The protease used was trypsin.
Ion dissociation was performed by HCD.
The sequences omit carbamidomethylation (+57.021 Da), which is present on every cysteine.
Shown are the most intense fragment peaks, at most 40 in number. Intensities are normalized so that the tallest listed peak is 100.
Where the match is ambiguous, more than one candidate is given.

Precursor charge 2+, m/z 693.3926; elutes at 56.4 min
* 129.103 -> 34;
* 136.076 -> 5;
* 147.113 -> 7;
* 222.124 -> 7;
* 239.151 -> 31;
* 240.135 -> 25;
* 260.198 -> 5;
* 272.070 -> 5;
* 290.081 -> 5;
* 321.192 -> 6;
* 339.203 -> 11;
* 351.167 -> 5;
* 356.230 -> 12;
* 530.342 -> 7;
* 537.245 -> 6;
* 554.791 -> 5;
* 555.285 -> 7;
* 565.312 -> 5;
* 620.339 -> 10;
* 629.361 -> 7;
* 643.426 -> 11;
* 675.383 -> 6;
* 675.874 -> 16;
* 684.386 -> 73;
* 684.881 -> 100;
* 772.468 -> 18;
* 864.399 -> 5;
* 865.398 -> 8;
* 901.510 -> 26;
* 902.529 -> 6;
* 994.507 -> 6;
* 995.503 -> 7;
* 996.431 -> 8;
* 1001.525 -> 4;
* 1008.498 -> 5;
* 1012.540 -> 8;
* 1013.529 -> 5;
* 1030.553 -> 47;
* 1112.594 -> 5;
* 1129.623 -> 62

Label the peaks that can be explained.
y1-H2O at 129.103, y1 at 147.113, b2-H2O at 239.151, b2-NH3 at 240.135, y2 at 260.198, b3-NH3 at 339.203, b3 at 356.230, y4 at 530.342, b9-H2O(2+) at 554.791, b9-NH3(2+) at 555.285, y9(2+) at 565.312, b10(2+) at 620.339, y10(2+) at 629.361, y5 at 643.426, precursor-H2O(2+) at 684.386, precursor-NH3(2+) at 684.881, y6 at 772.468, y7 at 901.510, y8-H2O at 1012.540, y8-NH3 at 1013.529, y8 at 1030.553, y9-NH3 at 1112.594, y9 at 1129.623

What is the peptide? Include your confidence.
  QKVEEELNRLK (prob. 99%)

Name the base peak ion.
m/z 684.881 is precursor-NH3(2+): the whole peptide after loss of ammonia.

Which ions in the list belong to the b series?
b3 and b10.